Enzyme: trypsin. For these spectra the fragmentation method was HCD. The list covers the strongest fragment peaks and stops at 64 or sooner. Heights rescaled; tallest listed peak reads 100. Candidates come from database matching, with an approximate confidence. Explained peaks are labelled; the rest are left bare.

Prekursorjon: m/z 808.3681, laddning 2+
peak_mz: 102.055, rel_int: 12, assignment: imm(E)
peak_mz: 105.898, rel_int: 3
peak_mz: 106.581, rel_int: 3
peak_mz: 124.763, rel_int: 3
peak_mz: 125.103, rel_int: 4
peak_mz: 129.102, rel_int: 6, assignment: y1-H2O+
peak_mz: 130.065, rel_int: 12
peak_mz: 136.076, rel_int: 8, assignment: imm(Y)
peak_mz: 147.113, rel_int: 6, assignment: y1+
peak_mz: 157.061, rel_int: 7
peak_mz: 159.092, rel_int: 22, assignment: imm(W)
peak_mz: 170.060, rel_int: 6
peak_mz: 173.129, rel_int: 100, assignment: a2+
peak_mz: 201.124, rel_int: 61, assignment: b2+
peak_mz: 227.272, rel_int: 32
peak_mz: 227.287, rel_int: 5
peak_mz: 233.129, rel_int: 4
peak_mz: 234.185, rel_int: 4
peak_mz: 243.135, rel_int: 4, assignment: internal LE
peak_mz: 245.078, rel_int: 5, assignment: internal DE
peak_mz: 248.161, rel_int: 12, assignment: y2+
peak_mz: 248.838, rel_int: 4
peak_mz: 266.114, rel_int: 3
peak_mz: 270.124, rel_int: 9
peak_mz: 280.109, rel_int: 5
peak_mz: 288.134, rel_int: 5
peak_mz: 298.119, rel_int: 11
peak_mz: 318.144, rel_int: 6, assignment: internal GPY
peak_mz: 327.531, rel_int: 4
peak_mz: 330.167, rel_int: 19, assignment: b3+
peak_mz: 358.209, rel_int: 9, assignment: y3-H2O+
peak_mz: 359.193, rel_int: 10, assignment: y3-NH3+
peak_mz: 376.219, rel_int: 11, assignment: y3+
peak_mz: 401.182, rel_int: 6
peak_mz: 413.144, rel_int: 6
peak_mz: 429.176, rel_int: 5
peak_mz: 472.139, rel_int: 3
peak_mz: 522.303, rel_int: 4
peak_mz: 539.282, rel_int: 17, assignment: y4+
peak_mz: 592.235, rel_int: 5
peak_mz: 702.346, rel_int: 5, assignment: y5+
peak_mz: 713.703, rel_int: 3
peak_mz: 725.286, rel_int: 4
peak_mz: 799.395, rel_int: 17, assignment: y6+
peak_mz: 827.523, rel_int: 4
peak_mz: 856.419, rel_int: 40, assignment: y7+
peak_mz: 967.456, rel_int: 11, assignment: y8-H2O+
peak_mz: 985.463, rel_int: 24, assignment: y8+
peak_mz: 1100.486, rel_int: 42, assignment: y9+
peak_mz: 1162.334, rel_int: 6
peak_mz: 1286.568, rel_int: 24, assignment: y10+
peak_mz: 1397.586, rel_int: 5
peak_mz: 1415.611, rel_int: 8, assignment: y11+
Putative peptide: SLEWDEGPYYQTK (prob. 0.99)
Theoretical neutral mass: 1614.7202 Da; Mass error: +0.9 ppm; Matched intensity: 73%; Bonds covered: 11 of 12; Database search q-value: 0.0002; Precursor neutral mass: 1614.722 Da; Order not fixed by the main ion series: S1-L2